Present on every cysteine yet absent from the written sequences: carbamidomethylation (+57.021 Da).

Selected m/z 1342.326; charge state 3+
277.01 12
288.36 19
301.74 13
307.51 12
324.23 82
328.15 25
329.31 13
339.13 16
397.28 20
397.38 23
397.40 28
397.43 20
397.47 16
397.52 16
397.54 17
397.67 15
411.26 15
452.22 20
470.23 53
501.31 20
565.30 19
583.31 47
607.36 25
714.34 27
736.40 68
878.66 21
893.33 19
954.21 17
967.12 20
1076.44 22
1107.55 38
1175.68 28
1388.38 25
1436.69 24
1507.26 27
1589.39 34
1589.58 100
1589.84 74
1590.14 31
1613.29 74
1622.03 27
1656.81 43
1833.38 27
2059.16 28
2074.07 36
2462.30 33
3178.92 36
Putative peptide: DGSPILMSPDGDYFVIQDQGQSLTVVRPTGDEVGIYR
Confidence: 60%
What each peak is: y(6) at 736.40; b(5) at 470.23; b(6) at 583.31; b(7) at 714.34; y(5) at 607.36; b(5)-18 at 452.22; b(6)-18 at 565.30; b(4)-18 at 339.13

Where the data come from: Organism(s): Schistosoma mansoni. Conditions of this sample: material: esophageal fragment; time: adult, 45 days after mouse infection. The proteins had been digested by trypsin.